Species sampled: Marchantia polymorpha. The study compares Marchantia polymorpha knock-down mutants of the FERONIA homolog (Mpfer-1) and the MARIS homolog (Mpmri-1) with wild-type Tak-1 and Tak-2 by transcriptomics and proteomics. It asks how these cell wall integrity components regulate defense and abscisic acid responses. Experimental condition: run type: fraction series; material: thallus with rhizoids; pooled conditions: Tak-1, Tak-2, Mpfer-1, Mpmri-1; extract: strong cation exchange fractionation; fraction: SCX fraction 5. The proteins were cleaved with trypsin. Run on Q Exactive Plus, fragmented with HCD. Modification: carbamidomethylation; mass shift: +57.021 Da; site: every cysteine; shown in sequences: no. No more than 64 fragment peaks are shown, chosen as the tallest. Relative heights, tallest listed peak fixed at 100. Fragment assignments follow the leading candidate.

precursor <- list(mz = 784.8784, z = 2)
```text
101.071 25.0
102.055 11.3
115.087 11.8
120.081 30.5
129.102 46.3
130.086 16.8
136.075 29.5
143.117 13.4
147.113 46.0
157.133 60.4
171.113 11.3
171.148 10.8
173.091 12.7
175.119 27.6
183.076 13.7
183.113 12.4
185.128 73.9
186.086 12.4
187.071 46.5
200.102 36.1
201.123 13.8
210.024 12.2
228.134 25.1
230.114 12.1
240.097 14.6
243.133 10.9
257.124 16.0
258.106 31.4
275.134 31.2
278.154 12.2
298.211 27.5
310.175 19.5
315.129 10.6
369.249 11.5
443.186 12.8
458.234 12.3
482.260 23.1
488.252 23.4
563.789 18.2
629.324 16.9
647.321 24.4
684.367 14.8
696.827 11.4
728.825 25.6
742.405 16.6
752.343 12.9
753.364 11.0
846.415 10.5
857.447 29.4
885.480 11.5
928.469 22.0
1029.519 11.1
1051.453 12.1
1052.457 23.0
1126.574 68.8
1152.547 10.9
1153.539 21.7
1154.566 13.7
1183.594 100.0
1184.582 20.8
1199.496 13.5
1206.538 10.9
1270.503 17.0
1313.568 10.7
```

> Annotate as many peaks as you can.
y_1 +K at 147.113, y_2 +Y at 310.175, y_4 +TA at 482.260, y_5 +F at 629.324, y_6 +L at 742.405, y_7 +D at 857.447, y_8 +A at 928.469, y_9 +T at 1029.519, y_10 +P at 1126.574, y_10 2+ at 563.789, y_11 +G at 1183.594, b_2 +AD at 187.071, b_3 +A at 258.106, b_5 +QG at 443.186, y_1-H2O at 129.102, y_1-NH3 at 130.086, y_12-H2O 2+ at 647.321, b_3-H2O at 240.097, a_3 at 230.114, TA internal at 173.091, QG internal at 186.086, AQ internal at 200.102, AQG internal at 257.124, DAQ internal at 315.129, imm(Q) at 101.071, imm(F) at 120.081, imm(Y) at 136.075

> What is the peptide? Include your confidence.
ADAQGPTADLFTAYK - 90%